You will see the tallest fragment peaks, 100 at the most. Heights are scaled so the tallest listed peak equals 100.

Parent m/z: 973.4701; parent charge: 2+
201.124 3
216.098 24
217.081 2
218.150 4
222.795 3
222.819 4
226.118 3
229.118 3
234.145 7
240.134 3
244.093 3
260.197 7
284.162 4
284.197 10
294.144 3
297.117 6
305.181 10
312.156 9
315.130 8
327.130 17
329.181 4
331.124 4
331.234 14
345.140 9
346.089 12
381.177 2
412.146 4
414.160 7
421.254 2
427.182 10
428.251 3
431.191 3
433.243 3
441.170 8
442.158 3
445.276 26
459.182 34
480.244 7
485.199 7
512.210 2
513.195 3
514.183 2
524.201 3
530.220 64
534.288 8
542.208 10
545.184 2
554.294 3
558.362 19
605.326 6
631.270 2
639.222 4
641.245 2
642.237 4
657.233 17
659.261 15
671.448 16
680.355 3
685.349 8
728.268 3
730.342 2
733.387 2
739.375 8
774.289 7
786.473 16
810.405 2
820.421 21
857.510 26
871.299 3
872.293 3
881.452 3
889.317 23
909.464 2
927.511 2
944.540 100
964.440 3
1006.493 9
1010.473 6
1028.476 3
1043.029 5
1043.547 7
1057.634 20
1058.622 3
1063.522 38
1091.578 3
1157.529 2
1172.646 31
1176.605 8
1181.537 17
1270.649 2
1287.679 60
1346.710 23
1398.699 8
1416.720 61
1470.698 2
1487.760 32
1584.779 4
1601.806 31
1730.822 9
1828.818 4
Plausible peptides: {"(+57.02)-ASENAEDDISADLLNAIK": "45%", "another sequence or form": "55%"}
Peak annotations: 944.540 is y9, 530.220 is b5, 1416.720 is y13, 1287.679 is y12, 459.182 is b4, 1487.760 is y14, 1601.806 is y15, 1172.646 is y11, 857.510 is y8, 445.276 is y4, 216.098 is b2, 889.317 is b8, 1057.634 is y10, 558.362 is y5, 327.130 is b3-18, 671.448 is y6, 786.473 is y7, 659.261 is b6, 331.234 is y3, 345.140 is b3, 1398.699 is y13-18, 441.170 is b4-18, 315.130 is internal ENA, 774.289 is b7, 260.197 is y2, 297.117 is internal ENA-18, 331.124 is internal SEN, 642.237 is b6-17, 1584.779 is y15-17, 229.118 is internal DI, 244.093 is internal EN, 442.158 is b4-17, 872.293 is b8-17, 513.195 is b5-17, 201.124 is internal IS, 431.191 is a4, 428.251 is y4-17, 871.299 is b8-18, 631.270 is a6, 512.210 is b5-18, 217.081 is internal SE, 1270.649 is y12-17, 927.511 is y9-17

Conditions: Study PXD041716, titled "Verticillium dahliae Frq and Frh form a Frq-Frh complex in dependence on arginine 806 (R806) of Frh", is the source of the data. Organism(s): Verticillium dahliae JR2. The sample: strain: JR2; material: mycelium; medium: simulated xylem medium; time: 2 days; extract: GFP pull-down eluate. The peptides come from proteins digested with trypsin. Instrument | Q Exactive HF. Fragment peaks have been charge-reduced to 1+ wherever their charge could be determined.